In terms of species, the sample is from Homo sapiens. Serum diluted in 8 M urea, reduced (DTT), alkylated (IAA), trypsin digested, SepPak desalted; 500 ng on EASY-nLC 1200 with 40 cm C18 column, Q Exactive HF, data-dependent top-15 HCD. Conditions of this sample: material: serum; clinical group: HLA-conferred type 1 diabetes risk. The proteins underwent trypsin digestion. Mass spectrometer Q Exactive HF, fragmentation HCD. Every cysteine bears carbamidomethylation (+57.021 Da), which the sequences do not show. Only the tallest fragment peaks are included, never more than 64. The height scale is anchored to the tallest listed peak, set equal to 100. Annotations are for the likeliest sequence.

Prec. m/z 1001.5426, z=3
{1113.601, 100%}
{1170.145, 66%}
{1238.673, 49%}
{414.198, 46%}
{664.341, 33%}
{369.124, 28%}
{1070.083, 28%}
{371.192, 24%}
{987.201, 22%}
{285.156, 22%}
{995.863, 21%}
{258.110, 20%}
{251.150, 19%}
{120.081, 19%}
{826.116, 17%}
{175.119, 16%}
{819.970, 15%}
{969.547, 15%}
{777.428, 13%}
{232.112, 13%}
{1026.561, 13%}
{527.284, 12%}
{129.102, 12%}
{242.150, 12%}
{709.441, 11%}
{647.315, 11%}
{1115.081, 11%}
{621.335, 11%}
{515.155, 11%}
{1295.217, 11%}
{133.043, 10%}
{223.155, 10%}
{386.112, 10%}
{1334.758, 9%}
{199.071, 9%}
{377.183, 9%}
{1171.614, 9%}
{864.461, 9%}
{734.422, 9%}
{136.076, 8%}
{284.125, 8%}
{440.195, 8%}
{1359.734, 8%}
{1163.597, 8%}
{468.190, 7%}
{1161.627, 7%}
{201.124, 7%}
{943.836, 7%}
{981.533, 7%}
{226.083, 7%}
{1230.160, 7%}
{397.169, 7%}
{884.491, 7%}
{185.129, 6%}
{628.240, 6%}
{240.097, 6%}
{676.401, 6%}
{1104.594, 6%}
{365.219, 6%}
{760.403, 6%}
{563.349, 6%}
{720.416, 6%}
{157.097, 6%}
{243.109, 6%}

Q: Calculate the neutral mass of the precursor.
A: Subtract 1.00728 from the m/z and multiply the result by 3: 3001.606 Da.

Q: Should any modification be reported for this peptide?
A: The answer is yes: carbamylation on the N-terminus.

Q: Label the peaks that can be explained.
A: Imm-F (120.081) | a(1) (129.102) | b(1) (157.097) | y(1) (175.119) | internal LS (201.124) | internal LH-CO (223.155) | internal QE-H2O (240.097) | internal QL (242.150) | internal LH (251.150) | internal QE (258.110) | b(2) (285.156) | internal QEL (371.192) | b(3)-NH3 (397.169) | b(3) (414.198) | b(4) (527.284) | y(9)^2 (563.349) | b(5)-NH3 (647.315) | b(5) (664.341) | y(11)^2 (676.401) | y(6) (709.441) | b(6)-NH3 (760.403) | b(6) (777.428) | y(14)^2 (819.970) | b(7) (864.461) | y(15)^2 (884.491) | y(17)^2 (969.547) | parent-NH3^3 (995.863) | y(18)^2 (1026.561) | y(19)^2 (1070.083) | y(20)-H2O^2 (1104.594) | y(20)^2 (1113.601) | y(21)-NH3^2 (1161.627) | y(21)^2 (1170.145) | y(22)-NH3^2 (1230.160) | y(22)^2 (1238.673) | y(23)^2 (1295.217) | y(11)-NH3 (1334.758) | y(24)^2 (1359.734)

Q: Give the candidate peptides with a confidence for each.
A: (+43.01)-LQELHLSSNGLESLSPEFLRPVPQLR
Match probability: 90%